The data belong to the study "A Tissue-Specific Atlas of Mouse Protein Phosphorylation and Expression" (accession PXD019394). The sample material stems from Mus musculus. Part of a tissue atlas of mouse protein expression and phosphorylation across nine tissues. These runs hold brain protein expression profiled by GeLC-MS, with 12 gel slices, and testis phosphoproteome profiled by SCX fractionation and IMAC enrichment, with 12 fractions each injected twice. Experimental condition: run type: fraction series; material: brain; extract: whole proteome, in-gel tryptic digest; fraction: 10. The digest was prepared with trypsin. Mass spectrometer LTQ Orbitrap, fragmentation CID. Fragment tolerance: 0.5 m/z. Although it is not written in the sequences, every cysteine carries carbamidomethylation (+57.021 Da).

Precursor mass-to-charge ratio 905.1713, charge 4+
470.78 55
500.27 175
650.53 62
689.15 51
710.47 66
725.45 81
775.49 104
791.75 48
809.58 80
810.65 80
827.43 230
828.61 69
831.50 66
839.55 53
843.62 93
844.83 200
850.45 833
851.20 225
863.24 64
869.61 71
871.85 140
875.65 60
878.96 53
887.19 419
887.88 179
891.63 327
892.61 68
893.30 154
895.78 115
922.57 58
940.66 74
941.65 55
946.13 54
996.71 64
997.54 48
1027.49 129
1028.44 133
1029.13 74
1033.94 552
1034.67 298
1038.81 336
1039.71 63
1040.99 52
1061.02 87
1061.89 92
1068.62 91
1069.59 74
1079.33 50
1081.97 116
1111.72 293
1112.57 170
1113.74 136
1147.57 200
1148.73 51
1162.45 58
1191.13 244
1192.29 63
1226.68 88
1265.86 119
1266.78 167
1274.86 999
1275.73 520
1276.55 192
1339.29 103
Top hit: EATDTPIVIQPASATETTQLTADSHPSYHTDGFN[+0.9840] isolated at M+1, high
Chemical formula: C155H234N40O60
Theoretical neutral mass: 3615.6489 Da
Protein match: DnaJ homolog subfamily C member 5 (Dnajc5, P60904)
Organism: Mus musculus
Measured neutral mass: 3616.656 Da (M+1 peak)
Stretches of unproven order: E1-T5, P6-V8, S13-L20, T21-N34
Ions assigned: 500.27 b5-H2O+; 710.47 b7-H2O+; 775.49 y14++; 827.43 b8+; 828.61 b8+ isotope; 850.45 y24+++; 893.30 y25+++; 922.57 b9-H2O+; 940.66 b9+; 941.65 b9+ isotope; 1033.94 y29+++; 1034.67 b20++; 1068.62 b10+; 1069.59 b10+ isotope; 1111.72 b22-H2O++ or y20++; 1147.57 y21++ or b11-H2O+; 1191.13 y22++; 1226.68 y23++; 1274.86 y24++; 1339.29 y25++